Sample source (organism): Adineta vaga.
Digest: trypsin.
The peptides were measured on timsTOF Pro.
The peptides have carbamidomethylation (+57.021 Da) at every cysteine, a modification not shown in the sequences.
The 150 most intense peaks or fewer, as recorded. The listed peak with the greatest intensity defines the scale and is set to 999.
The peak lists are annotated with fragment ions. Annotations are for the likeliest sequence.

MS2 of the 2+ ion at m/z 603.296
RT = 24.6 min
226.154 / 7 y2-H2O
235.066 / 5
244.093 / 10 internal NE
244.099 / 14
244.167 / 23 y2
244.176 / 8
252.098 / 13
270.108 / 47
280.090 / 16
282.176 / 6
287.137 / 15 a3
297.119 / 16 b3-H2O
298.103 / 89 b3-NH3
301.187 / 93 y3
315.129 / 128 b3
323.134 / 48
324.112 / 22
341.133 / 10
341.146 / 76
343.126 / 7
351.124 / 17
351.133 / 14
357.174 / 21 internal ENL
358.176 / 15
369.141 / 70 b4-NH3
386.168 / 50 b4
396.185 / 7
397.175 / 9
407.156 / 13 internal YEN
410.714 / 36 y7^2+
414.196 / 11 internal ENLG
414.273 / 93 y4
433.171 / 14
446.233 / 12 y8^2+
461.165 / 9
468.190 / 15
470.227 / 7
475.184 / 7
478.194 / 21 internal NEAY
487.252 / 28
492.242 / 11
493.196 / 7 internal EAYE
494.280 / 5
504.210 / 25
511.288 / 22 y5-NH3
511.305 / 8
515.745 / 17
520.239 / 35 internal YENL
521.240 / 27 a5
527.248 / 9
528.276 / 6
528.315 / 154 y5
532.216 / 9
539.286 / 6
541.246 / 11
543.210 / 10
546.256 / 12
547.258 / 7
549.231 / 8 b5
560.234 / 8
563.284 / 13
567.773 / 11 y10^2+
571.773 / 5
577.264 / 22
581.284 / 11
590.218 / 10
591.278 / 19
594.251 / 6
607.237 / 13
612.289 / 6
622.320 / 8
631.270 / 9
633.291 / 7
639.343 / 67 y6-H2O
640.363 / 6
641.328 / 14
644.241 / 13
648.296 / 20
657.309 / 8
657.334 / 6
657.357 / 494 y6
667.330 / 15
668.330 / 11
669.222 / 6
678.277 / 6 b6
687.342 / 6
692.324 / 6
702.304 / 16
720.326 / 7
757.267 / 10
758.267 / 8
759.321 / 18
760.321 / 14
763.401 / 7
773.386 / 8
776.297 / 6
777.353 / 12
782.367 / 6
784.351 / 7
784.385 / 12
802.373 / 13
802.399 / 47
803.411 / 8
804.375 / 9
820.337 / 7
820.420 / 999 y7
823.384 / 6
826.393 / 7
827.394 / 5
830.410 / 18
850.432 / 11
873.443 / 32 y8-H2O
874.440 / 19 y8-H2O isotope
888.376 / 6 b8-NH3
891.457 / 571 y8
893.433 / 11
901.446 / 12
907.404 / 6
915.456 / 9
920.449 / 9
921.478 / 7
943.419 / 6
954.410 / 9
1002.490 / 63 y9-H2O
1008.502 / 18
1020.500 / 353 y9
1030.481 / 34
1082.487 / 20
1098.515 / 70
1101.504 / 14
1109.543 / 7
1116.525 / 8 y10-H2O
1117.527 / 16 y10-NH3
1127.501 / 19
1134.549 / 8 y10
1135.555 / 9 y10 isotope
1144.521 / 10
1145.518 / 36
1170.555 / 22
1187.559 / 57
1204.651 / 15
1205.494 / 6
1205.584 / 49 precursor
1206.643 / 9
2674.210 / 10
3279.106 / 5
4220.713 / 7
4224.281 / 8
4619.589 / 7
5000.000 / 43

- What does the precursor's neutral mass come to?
  1204.577 Da, i.e. (m/z − 1.00728) × 2.

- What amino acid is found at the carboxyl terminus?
  Lysine [K].

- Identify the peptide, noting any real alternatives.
  1. ANEAYENLGPK (prob. 99%)

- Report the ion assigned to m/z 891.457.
  m/z 891.457: y8, the last 8 residues (AYENLGPK), charge 1+.

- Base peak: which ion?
  Identity of m/z 820.420: y7 - the last 7 residues (YENLGPK), charge 1+.